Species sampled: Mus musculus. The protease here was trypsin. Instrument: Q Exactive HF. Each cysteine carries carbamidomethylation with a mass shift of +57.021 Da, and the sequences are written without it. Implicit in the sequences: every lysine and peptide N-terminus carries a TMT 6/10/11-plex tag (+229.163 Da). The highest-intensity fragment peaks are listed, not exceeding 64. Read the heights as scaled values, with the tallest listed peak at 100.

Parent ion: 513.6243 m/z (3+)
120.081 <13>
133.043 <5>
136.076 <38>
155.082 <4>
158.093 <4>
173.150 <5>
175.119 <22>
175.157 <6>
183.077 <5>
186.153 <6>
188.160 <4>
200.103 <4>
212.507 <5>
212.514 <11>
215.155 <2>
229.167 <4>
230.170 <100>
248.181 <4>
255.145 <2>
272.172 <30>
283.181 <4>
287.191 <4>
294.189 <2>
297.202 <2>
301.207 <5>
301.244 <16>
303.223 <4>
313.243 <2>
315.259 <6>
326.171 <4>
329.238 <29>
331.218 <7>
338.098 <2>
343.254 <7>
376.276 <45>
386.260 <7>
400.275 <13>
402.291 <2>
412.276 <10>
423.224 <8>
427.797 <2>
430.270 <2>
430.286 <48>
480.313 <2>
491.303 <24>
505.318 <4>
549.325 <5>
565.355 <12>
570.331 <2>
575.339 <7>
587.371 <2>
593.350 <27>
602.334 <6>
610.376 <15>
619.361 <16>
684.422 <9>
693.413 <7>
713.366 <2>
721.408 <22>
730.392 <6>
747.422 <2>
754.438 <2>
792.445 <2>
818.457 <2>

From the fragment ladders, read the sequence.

The precursor m/z of 513.6243 at charge 3+ translates to a neutral mass of 1537.851 Da.

y series, read from the C-terminus, starting from water plus a proton (19.018):
y1 376.276: +357.258 = K(+229.16)
y2 491.303: +115.027 = D
y3 619.361: +128.058 = Q
y4 747.422: +128.061 = Q
y5 818.457: +71.035 = A
From the last y ion up to MH+: 720.40 = a gap (residues unknown)

Here is the b series, read from the N-terminus and starting from a proton (1.007):
b1 329.238: +328.231 = V with the terminal +229.16
b2 430.286: +101.048 = T
b3 593.350: +163.064 = Y
b4 721.408: +128.058 = Q
b5 792.445: +71.037 = A

The spectrum matches VTYQAQQDK, whose calculated mass is 1537.851 Da.

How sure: confident, 99%
Peak labels: 136.076 immonium Y; 200.103 int. QA; 230.170 tag ion; 301.244 a1; 329.238 b1; 376.276 y1; 402.291 a2; 412.276 b2-H2O; 430.286 b2; 491.303 y2; 565.355 a3; 575.339 b3-H2O; 593.350 b3; 602.334 y3-NH3; 619.361 y3; 693.413 a4; 721.408 b4; 730.392 y4-NH3; 747.422 y4; 792.445 b5; 818.457 y5